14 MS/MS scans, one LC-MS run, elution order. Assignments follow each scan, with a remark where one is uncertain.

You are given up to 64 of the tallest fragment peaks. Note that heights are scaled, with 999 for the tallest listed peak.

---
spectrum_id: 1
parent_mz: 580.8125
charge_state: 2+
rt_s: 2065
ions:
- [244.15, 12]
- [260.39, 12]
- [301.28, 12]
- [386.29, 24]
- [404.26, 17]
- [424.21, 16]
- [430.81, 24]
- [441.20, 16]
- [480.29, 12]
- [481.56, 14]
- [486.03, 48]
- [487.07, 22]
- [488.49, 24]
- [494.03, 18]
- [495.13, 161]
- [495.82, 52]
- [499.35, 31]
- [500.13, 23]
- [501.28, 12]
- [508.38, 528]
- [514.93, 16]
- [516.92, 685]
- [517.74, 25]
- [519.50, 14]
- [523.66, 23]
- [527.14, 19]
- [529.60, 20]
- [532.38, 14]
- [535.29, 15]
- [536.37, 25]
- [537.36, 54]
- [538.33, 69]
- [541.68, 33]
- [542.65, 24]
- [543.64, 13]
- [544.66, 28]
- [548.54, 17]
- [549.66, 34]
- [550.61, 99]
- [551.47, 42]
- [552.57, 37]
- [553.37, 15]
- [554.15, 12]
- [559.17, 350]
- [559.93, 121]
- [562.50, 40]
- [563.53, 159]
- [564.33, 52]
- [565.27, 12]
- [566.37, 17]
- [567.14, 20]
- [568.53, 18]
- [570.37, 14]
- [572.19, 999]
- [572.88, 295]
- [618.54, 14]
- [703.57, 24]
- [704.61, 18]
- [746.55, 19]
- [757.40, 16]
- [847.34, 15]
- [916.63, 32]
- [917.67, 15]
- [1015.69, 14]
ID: [+43.0058]-EREWLTRK (confidence 65%); EREWLTRK[+43.0058] (confidence 5%); something else (confidence 30%)
Ions assigned (best match):
703.57	y5
495.13	y7^2
386.29	y3-H2O
499.35	y4-H2O
572.19	precursor-H2O^2

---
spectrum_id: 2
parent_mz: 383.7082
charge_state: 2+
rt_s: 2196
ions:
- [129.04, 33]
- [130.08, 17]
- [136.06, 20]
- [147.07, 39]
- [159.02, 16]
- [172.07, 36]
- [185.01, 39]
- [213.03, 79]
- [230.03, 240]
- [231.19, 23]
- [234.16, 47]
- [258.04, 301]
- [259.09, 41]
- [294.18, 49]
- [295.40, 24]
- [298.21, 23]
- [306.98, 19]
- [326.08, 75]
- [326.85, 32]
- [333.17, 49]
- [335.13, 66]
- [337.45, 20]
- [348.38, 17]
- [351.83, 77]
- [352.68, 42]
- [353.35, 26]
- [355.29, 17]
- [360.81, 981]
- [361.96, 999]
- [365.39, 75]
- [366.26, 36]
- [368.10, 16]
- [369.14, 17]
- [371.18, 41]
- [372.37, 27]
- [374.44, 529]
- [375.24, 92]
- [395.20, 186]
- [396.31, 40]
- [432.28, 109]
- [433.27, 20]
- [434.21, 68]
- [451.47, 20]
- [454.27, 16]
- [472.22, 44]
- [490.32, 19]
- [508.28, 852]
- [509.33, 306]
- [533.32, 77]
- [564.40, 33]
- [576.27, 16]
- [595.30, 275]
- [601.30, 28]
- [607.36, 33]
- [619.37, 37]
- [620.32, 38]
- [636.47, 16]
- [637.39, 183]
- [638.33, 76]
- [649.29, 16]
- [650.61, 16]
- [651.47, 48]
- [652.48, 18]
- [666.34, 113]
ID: [+43.0058]-GAYVVSK (confidence 85%); something else (confidence 15%)
Error: -0.3 ppm | Explained intensity: 21%
Ions assigned:
147.07	y1
234.16	y2
333.17	y3
432.28	y4
595.30	y5
666.34	y6
172.07	b2
335.13	b3
434.21	b4
533.32	b5
620.32	b6
374.44	precursor-H2O^2
136.06	immonium Y
433.27	y4 isotope

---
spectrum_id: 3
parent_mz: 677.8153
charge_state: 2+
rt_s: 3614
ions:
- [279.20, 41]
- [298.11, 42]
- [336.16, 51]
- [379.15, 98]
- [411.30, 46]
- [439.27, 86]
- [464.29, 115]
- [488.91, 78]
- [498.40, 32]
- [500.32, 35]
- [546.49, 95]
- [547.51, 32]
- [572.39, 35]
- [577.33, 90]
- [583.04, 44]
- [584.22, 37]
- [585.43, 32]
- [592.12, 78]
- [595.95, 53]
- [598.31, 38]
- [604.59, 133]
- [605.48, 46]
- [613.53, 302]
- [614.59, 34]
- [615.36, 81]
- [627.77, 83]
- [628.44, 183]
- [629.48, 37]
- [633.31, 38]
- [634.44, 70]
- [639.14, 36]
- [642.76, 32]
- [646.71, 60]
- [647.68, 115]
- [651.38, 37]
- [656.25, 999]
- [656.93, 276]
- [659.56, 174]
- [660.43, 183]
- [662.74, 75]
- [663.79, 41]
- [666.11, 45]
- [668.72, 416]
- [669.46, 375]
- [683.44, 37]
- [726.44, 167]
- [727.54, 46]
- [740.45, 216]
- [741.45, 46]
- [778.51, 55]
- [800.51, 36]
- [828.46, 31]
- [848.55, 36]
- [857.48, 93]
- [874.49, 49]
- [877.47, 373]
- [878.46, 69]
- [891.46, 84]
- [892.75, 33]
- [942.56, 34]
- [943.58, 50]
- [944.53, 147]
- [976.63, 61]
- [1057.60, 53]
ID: [+43.0058]-GYDVHYISTEK (confidence 80%); something else (confidence 20%)
Ions assigned:
464.29	y4
577.33	y5
740.45	y6
877.47	y7
439.27	y7^2
976.63	y8
488.91	y8^2
546.49	y9^2
627.77	y10^2
379.15	b3
615.36	b5
778.51	b6
891.46	b7
668.72	precursor-H2O^2
741.45	y6 isotope
878.46	y7 isotope

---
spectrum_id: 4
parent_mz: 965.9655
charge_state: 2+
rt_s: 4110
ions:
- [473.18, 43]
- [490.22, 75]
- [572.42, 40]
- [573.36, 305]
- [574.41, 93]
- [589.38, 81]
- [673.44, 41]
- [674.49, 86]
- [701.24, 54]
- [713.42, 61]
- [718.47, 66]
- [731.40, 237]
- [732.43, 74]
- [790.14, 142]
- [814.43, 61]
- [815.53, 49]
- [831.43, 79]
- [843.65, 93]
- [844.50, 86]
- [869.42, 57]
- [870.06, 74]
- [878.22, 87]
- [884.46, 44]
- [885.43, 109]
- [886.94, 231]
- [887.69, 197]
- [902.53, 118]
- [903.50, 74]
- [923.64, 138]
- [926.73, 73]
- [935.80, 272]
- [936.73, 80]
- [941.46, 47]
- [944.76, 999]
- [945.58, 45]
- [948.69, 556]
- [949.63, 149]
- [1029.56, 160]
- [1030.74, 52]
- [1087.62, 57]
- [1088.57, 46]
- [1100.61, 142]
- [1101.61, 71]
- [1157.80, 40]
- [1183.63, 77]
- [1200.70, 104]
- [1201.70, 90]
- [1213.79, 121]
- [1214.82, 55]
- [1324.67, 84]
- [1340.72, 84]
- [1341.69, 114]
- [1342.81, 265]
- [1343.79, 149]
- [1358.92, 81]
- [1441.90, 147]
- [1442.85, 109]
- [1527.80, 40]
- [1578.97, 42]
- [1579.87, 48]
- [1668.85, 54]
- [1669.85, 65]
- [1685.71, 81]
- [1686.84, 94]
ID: [+43.0058]-DGHHVELAANIGTPDDVK (confidence 75%); something else (confidence 25%)
Ions assigned:
573.36	y5
674.49	y6
731.40	y7
844.50	y8
1029.56	y10
1100.61	y11
1213.79	y12
1342.81	y13
1441.90	y14
1578.97	y15
790.14	y15^2
490.22	b4
589.38	b5
718.47	b6
831.43	b7
902.53	b8
1087.62	b10
1200.70	b11
1685.71	b16
843.65	b16^2
713.42	y7-H2O
878.22	y17-H2O^2
814.43	b7-NH3
884.46	b8-H2O
1183.63	b11-NH3
1340.72	b13-H2O
1341.69	b13-NH3
1668.85	b16-NH3
574.41	y5 isotope
732.43	y7 isotope
903.50	b8 isotope
1030.74	y10 isotope
1088.57	b10 isotope
1101.61	y11 isotope
1201.70	b11 isotope
1214.82	y12 isotope
1343.79	y13 isotope
1442.85	y14 isotope
1579.87	y15 isotope
1669.85	b16-NH3 isotope
1686.84	b16 isotope

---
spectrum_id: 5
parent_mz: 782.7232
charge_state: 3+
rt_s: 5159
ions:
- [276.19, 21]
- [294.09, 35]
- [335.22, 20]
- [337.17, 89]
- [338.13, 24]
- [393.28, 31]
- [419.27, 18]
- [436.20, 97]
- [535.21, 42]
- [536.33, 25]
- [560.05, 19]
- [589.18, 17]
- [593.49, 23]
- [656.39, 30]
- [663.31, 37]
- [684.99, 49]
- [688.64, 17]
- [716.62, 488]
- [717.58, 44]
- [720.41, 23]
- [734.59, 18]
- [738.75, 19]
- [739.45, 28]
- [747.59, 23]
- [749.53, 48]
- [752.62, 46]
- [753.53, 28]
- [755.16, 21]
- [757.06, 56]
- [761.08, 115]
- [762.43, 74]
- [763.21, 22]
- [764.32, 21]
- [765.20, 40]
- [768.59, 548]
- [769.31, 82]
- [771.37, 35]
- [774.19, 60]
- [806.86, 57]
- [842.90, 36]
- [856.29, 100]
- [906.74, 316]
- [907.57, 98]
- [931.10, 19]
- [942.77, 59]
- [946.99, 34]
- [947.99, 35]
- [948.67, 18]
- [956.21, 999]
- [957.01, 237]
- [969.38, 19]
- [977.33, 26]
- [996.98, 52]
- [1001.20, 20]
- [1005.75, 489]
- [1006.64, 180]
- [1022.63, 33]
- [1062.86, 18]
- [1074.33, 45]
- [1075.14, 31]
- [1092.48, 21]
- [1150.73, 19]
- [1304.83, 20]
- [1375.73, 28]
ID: [+43.0058]-GVHVVTVNEYLASRDAEQMGK (confidence 75%); something else (confidence 25%)
Ions assigned:
335.22	y3
1092.48	y10
684.99	y12^2
856.29	y15^2
906.74	y16^2
956.21	y17^2
1005.75	y18^2
716.62	y19^3
337.17	b3
436.20	b4
535.21	b5

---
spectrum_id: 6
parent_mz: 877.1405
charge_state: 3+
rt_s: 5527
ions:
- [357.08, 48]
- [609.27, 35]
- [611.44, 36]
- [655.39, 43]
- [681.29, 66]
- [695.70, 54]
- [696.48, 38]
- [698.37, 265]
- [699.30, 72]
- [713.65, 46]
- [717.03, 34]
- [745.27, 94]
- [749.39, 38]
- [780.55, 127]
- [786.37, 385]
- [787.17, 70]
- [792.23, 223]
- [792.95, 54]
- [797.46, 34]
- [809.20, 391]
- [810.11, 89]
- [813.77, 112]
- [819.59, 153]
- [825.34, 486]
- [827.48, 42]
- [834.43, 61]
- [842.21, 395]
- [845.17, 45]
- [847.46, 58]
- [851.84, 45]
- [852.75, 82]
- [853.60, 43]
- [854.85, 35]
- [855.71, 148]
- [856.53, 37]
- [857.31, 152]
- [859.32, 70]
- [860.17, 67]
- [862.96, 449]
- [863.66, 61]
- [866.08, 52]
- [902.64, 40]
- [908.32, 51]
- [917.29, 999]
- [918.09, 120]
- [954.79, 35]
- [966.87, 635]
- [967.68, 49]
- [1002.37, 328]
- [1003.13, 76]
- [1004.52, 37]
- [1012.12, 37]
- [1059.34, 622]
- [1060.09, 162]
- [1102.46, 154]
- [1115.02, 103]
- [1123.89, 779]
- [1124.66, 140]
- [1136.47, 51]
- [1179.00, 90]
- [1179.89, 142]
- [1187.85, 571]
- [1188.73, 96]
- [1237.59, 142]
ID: [+43.0058]-LVQENAVSEGAVYIQTTRGVAPRK (confidence 30%); something else (confidence 70%)
Ions assigned:
695.70	y12^2
745.27	y13^2
780.55	y14^2
809.20	y15^2
917.29	y17^2
966.87	y18^2
1059.34	y20^2
1123.89	y21^2
1187.85	y22^2
792.23	y22^3
1237.59	y23^2
825.34	y23^3
698.37	b6
797.46	b7
681.29	b6-NH3
1002.37	y19^2 or b18^2
699.30	b6 isotope

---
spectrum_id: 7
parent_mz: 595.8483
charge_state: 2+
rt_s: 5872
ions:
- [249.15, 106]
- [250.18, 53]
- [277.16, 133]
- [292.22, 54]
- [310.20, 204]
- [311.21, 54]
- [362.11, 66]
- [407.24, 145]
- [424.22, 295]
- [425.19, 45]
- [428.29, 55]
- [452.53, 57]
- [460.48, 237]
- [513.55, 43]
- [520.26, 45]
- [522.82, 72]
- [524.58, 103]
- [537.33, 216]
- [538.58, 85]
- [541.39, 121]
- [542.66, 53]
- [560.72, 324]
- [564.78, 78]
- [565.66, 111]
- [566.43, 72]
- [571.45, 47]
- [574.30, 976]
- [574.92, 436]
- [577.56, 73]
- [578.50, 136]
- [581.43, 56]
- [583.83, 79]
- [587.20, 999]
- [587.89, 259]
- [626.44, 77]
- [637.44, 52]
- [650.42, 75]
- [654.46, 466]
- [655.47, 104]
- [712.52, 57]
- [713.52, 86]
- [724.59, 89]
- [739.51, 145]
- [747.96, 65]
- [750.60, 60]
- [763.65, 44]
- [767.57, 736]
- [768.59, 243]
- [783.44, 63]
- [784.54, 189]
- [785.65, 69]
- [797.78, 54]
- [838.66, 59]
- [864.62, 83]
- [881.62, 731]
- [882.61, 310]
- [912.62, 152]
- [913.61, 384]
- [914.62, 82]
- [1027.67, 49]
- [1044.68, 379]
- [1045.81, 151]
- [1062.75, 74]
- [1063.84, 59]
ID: [+43.0058]-VERLLINYK (confidence 85%); something else (confidence 15%)
Error: +0.1 ppm | Explained intensity: 55%
Ions assigned:
310.20	y2
424.22	y3
537.33	y4
650.42	y5
763.65	y6
460.48	y7^2
428.29	b3
541.39	b4
654.46	b5
767.57	b6
881.62	b7
1044.68	b8
292.22	y2-H2O
407.24	y3-NH3
520.26	y4-NH3
637.44	b5-NH3
750.60	b6-NH3
864.62	b7-NH3
1027.67	b8-NH3
626.44	a5
739.51	a6
587.20	precursor-H2O^2
425.19	y3 isotope
655.47	b5 isotope
768.59	b6 isotope
882.61	b7 isotope
1045.81	b8 isotope

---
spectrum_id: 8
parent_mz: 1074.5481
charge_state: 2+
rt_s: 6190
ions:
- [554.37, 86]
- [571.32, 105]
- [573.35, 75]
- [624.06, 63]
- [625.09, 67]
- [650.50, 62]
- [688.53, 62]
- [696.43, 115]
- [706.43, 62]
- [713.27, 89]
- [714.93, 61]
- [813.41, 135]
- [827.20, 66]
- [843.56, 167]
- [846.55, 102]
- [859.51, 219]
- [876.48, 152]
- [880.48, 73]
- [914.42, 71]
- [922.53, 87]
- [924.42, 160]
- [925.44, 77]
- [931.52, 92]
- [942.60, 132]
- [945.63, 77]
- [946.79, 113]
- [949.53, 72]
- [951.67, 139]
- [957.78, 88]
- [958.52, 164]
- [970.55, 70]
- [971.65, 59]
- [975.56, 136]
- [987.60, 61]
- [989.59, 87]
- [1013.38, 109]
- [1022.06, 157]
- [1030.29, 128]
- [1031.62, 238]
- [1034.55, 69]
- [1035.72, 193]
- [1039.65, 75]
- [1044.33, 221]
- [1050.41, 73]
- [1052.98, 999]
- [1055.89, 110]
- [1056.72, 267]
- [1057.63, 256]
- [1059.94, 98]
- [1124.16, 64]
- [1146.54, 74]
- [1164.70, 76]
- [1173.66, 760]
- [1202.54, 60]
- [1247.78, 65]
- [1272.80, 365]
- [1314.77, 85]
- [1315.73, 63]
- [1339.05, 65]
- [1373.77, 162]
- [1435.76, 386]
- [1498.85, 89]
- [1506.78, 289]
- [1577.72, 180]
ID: [+57.0215]-GGNTAIAAYVTPESADIEALK (confidence 45%); something else (confidence 55%)
Ions assigned:
573.35	y5
688.53	y6
846.55	y8
1173.66	y11
1272.80	y12
1435.76	y13
1506.78	y14
1577.72	y15
571.32	b6
713.27	b8
876.48	b9
554.37	b6-NH3
696.43	b8-NH3
859.51	b9-NH3
958.52	b10-NH3 or y9-NH3
975.56	y9 or b10

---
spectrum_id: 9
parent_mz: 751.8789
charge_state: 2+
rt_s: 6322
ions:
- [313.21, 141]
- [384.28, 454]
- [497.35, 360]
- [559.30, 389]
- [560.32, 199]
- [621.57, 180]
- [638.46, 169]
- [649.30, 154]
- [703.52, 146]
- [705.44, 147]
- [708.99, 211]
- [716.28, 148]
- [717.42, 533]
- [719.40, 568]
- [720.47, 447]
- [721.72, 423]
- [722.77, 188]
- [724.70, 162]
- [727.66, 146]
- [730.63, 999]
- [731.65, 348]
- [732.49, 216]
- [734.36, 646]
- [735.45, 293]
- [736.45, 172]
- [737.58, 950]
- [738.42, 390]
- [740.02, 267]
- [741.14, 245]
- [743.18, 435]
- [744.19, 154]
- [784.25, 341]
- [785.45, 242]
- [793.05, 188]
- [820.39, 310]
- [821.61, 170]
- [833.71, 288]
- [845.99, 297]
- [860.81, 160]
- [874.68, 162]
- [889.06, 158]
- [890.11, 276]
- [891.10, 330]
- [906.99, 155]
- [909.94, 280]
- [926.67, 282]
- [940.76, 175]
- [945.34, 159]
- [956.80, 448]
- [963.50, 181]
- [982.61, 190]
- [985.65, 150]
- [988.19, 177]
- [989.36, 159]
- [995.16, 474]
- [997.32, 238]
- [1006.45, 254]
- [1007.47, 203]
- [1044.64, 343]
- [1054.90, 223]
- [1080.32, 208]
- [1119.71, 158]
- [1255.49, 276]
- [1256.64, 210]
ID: [+43.0058]-GLVAIDATC[+57.0215]PDVTK (confidence 85%); something else (confidence 15%)
Error: -0.9 ppm | Explained intensity: 20%
Ions assigned:
559.30	y5
719.40	y6
820.39	y7
1006.45	y9
313.21	b3
384.28	b4
497.35	b5
1255.49	b12
743.18	precursor-H2O^2
1007.47	y9 isotope
1256.64	b12 isotope

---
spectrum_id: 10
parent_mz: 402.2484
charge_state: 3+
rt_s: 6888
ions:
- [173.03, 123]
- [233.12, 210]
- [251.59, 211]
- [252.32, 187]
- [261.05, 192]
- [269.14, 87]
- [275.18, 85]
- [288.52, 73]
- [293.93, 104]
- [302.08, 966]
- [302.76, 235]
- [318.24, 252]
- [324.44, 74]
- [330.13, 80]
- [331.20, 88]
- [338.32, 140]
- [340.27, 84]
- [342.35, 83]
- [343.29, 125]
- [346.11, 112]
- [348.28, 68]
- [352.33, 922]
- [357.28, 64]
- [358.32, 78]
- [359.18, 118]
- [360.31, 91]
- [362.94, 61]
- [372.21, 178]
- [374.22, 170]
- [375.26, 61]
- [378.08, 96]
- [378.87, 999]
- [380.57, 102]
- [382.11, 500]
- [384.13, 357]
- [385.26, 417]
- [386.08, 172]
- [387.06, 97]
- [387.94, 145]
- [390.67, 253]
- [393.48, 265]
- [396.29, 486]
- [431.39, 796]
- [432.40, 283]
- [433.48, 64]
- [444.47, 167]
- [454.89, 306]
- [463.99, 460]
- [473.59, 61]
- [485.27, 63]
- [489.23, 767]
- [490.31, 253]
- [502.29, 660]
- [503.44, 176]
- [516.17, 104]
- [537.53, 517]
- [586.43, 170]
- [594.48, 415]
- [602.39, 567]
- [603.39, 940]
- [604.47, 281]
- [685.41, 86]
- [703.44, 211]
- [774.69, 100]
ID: LFEVITALK[+43.0058]K (confidence 85%); something else (confidence 15%)
Error: +0.5 ppm | Explained intensity: 56%
Ions assigned:
318.24	y2
431.39	y3
502.29	y4
603.39	y5
489.23	b4
602.39	b5
703.44	b6
352.33	b6^2
387.94	b7^2
444.47	b8^2
485.27	y4-NH3
586.43	y5-NH3
372.21	b3-H2O
685.41	b6-H2O
378.87	b7-H2O^2
302.08	y5^2 or b5^2
396.29	precursor-H2O^3
432.40	y3 isotope
490.31	b4 isotope
503.44	y4 isotope
604.47	y5 isotope

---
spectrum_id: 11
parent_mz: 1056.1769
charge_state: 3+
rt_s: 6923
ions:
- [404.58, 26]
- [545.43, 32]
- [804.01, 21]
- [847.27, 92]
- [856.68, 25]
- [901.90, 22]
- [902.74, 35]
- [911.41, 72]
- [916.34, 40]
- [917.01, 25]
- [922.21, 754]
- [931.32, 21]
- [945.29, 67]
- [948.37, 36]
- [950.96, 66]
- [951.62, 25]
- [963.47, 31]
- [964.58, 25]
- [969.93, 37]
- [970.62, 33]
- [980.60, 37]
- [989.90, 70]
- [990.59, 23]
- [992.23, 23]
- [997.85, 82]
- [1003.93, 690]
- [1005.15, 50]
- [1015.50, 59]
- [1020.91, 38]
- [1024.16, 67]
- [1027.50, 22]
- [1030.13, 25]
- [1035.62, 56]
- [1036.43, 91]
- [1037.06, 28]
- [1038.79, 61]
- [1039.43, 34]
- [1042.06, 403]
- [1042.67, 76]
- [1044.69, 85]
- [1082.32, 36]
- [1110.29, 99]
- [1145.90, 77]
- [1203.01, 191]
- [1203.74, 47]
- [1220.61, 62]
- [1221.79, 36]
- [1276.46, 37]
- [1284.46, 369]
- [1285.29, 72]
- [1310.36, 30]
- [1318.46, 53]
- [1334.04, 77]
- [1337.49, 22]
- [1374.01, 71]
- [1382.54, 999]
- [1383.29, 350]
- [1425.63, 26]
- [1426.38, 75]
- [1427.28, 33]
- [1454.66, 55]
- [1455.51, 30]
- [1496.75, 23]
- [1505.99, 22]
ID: [+43.0058]-DTGSPVYNAIVWQSRQTSGIC[+57.0215]EELREK (confidence 65%); something else (confidence 35%)
Ions assigned:
545.43	y4
963.47	y7
1220.61	y10
847.27	y14^2
1003.93	y16^2
1110.29	y18^2
1203.01	y20^2
1284.46	y21^2
1382.54	y23^2
922.21	y23^3
1425.63	y24^2
948.37	b9
1044.69	y17-H2O^2
997.85	y26-H2O^3 or y26-NH3^3
1221.79	y10 isotope

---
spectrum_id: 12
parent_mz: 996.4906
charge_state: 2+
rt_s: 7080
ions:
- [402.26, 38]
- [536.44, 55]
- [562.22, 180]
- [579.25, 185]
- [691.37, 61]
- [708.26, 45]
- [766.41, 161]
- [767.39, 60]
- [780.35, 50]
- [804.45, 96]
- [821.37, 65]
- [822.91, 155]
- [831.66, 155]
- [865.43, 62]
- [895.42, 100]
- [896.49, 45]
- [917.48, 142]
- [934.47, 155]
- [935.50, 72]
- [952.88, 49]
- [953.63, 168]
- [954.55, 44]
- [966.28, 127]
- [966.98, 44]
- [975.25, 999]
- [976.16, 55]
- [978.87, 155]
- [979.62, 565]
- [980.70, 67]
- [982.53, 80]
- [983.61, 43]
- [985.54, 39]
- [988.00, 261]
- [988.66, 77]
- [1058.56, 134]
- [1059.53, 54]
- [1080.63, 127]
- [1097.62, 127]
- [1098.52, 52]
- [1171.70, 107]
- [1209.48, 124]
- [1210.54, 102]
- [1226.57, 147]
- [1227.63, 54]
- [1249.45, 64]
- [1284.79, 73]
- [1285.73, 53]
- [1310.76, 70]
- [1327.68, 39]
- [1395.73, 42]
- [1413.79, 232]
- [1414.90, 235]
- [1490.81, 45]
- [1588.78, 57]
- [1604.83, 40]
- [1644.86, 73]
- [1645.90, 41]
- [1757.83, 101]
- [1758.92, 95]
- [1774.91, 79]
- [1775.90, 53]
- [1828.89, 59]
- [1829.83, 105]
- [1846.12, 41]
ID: [+43.0058]-RTYDEILYETYNGIAK (confidence 90%)
Error: +1.5 ppm | Explained intensity: 51%
Ions assigned:
766.41	y7
895.42	y8
1058.56	y9
1171.70	y10
1284.79	y11
1413.79	y12
579.25	b4
708.26	b5
821.37	b6
934.47	b7
1097.62	b8
1226.57	b9
1327.68	b10
1490.81	b11
1604.83	b12
831.66	b13^2
1395.73	y12-H2O
562.22	b4-NH3
691.37	b5-NH3
804.45	b6-NH3
917.48	b7-NH3
1080.63	b8-NH3
1209.48	b9-NH3
1644.86	b13-NH3
1757.83	b14-NH3
1828.89	b15-NH3
767.39	y7 isotope
896.49	y8 isotope
935.50	b7 isotope
1059.53	y9 isotope
1098.52	b8 isotope
1210.54	b9-NH3 isotope
1227.63	b9 isotope
1285.73	y11 isotope
1414.90	y12 isotope
1645.90	b13-NH3 isotope
1758.92	b14-NH3 isotope

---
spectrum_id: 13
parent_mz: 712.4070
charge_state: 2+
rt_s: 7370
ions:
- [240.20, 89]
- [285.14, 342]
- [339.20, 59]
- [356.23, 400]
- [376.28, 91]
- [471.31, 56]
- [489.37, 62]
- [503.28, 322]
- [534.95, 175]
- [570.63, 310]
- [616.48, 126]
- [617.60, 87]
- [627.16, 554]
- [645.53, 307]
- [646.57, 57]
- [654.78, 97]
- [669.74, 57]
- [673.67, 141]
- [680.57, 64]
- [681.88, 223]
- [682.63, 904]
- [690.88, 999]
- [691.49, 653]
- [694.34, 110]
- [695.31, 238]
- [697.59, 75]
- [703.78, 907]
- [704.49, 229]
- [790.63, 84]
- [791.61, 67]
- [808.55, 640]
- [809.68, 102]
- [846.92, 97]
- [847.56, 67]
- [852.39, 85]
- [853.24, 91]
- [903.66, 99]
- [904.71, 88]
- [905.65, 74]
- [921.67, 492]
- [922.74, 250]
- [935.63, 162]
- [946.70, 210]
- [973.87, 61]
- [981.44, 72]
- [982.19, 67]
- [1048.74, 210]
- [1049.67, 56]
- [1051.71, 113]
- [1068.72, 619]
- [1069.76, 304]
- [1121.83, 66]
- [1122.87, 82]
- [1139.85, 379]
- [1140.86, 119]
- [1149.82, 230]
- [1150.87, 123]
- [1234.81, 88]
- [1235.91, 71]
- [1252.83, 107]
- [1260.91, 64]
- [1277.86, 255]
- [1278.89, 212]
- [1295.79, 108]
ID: [+43.0058]-QLAFLYRLTQK (confidence 90%)
Error: +0.8 ppm | Explained intensity: 62%
Ions assigned:
376.28	y3
489.37	y4
645.53	y5
808.55	y6
921.67	y7
1068.72	y8
534.95	y8^2
1139.85	y9
570.63	y9^2
1252.83	y10
627.16	y10^2
285.14	b2
356.23	b3
503.28	b4
616.48	b5
935.63	b7
1048.74	b8
1149.82	b9
1277.86	b10
471.31	y4-H2O
790.63	y6-H2O
903.66	y7-H2O
1051.71	y8-NH3
1234.81	y10-H2O
339.20	b3-NH3
1260.91	b10-NH3
703.78	precursor-H2O^2
646.57	y5 isotope
809.68	y6 isotope
922.74	y7 isotope
1049.67	b8 isotope
1069.76	y8 isotope
1140.86	y9 isotope
1150.87	b9 isotope
1278.89	b10 isotope

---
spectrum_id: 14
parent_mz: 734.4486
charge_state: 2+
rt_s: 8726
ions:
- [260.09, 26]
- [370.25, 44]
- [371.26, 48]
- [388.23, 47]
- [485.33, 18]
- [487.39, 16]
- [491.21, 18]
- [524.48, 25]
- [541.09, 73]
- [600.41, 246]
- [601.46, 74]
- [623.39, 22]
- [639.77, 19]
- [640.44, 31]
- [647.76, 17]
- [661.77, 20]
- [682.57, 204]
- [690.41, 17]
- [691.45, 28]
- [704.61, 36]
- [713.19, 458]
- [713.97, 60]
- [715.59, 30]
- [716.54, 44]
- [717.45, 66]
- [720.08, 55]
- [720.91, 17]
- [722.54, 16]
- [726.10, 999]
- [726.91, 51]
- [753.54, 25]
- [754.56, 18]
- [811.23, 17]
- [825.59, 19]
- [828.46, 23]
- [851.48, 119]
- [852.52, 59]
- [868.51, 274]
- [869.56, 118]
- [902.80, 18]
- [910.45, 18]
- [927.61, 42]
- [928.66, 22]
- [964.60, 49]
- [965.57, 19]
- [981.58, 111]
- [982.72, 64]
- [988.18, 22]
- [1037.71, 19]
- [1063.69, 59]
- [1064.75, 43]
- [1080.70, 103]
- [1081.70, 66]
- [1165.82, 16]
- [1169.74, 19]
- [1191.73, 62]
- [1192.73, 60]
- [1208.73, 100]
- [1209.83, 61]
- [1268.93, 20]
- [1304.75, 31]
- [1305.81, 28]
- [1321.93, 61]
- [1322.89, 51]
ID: [+43.0058]-RVLEVLDLVQLK (confidence 85%); something else (confidence 15%)
Error: +0.4 ppm | Explained intensity: 47%
Ions assigned:
260.09	y2
388.23	y3
600.41	y5
715.59	y6
828.46	y7
927.61	y8
1268.93	y11
640.44	b5
753.54	b6
868.51	b7
981.58	b8
1080.70	b9
1208.73	b10
1321.93	b11
370.25	y3-H2O
371.26	y3-NH3
623.39	b5-NH3
851.48	b7-NH3
964.60	b8-NH3
1063.69	b9-NH3
1191.73	b10-NH3
1304.75	b11-NH3
601.46	y5 isotope
852.52	b7-NH3 isotope
869.56	b7 isotope
928.66	y8 isotope
965.57	b8-NH3 isotope
982.72	b8 isotope
1064.75	b9-NH3 isotope
1081.70	b9 isotope
1209.83	b10 isotope
1305.81	b11-NH3 isotope
1322.89	b11 isotope

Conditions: In terms of species, the sample is from Bacillus subtilis subsp. subtilis str. 168. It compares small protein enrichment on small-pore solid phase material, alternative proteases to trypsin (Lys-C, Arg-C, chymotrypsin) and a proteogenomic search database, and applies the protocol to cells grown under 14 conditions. The sample: strain: 168 trp+; material: cells; extract: Lys-C digest; method: LTQ Orbitrap Elite, CID. Digestion of the proteins employed trypsin. Ions fragmented via CID. Expect fragment mass errors of up to 0.5 m/z.